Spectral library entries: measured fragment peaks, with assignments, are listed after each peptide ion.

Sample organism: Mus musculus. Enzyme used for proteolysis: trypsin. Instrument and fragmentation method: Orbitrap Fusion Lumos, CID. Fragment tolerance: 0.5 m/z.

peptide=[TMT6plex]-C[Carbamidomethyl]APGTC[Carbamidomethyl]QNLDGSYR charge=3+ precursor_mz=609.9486
230.17 [2%]
289.17 [2%]
335.99 [2%]
338.20 [7%] y2
344.86 [2%]
349.67 [5%]
358.37 [12%]
376.24 [2%]
384.16 [6%]
390.24 [5%] b1
403.26 [2%]
412.83 [2%] y7^2
415.90 [6%]
425.21 [4%] y3
429.79 [14%]
433.25 [2%] a2
438.44 [5%]
447.41 [2%]
448.32 [6%]
460.09 [2%]
461.26 [34%] b2
462.25 [5%] b2 iso1
467.92 [4%]
476.86 [7%] y8^2
479.95 [2%]
482.27 [21%] y4
483.28 [3%] y4 iso1
493.88 [19%] b7-H2O^2
502.60 [3%]
528.56 [2%]
536.98 [5%]
539.29 [1%]
542.40 [3%]
544.22 [3%]
548.08 [5%]
548.75 [2%]
550.96 [29%] b8-H2O^2
556.90 [13%] y9^2
558.19 [1%]
559.72 [18%] b8^2
560.36 [7%]
567.95 [2%]
579.31 [2%]
583.82 [1%]
584.97 [2%]
589.43 [4%]
592.46 [9%]
593.30 [3%]
597.29 [42%] y5
598.41 [100%] y10-H2O^2
601.08 [5%]
615.30 [4%] b4
616.52 [9%] b9^2
641.41 [2%]
656.38 [2%]
658.20 [4%]
664.98 [13%] b10-H2O^2
673.71 [4%]
674.40 [2%]
675.49 [4%]
676.29 [2%]
684.43 [6%] y12^2
692.40 [2%] y6-H2O
693.70 [3%]
698.42 [3%]
702.56 [3%]
710.36 [19%] y6
711.30 [5%] y6 iso1
715.51 [2%]
716.40 [18%] b5
717.34 [5%] b5 iso1
728.03 [3%]
731.95 [2%]
737.05 [4%]
745.87 [2%]
746.53 [2%]
753.36 [2%]
771.38 [2%]
807.41 [3%]
818.27 [3%]
818.99 [2%]
824.40 [20%] y7
825.42 [8%] y7 iso1
858.39 [2%] b6-H2O
869.41 [1%]
876.41 [8%] b6
877.43 [2%] b6 iso1
886.43 [4%]
914.62 [4%]
935.45 [4%]
952.47 [10%] y8
953.45 [5%] y8 iso1
1004.41 [4%] b7
1005.41 [1%] b7 iso1
1060.66 [2%]
1061.64 [2%]
1063.62 [2%]
1064.60 [1%]
1112.39 [1%]
1118.51 [2%] b8
Confidence in the match: high

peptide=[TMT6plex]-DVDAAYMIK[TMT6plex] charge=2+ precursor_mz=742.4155
230.16 [10%]
273.14 [5%]
345.21 [25%] b1
346.20 [9%]
376.26 [37%] y1
377.21 [15%]
416.24 [10%] a2
444.27 [10%] b2
445.28 [5%]
462.17 [4%]
489.34 [21%] y2
490.31 [10%]
505.23 [4%]
558.44 [4%]
559.28 [100%] b3
560.26 [52%]
561.25 [5%]
602.38 [4%]
620.44 [29%] y3
621.38 [17%]
628.26 [6%]
630.35 [20%] b4
631.37 [11%] b4 iso1
635.52 [4%]
644.30 [6%]
648.60 [4%]
661.28 [4%]
664.13 [7%]
677.70 [4%]
679.51 [5%]
689.12 [4%]
691.59 [4%]
692.86 [3%]
698.38 [4%]
701.38 [24%] b5
702.35 [26%]
703.31 [5%]
705.66 [4%]
706.77 [6%]
710.78 [13%]
711.60 [8%]
712.50 [7%]
715.64 [12%]
716.41 [7%]
719.36 [5%]
719.99 [8%]
721.01 [15%]
721.85 [9%]
724.99 [18%]
726.90 [8%]
728.08 [6%]
730.10 [6%]
731.25 [5%]
733.91 [29%]
773.66 [5%]
783.51 [21%] y4
784.52 [27%]
785.45 [5%]
790.67 [5%]
807.81 [4%]
819.87 [4%]
828.25 [4%]
836.57 [4%]
837.51 [5%] y5-NH3
854.54 [11%] y5
855.52 [20%]
856.54 [3%]
864.68 [28%]
865.48 [34%]
866.60 [4%]
925.56 [50%] y6
926.53 [100%]
927.48 [16%]
995.46 [14%] b7
996.44 [33%]
997.45 [4%]
1026.36 [4%]
1035.35 [4%]
1040.55 [10%] y7
1041.52 [31%]
1042.48 [4%]
1108.58 [11%] b8
1109.53 [34%]
1110.50 [5%]
1127.55 [5%]
1139.71 [5%] y8
1140.66 [17%]
1237.58 [4%]
1255.67 [19%]
1309.74 [4%]
1310.78 [5%]
1311.66 [4%]
1312.67 [7%]
1313.80 [4%]
1325.79 [5%]
1326.73 [42%]
1327.76 [41%]
1328.70 [14%]
1329.69 [32%]
1330.66 [24%]
Confidence in the match: high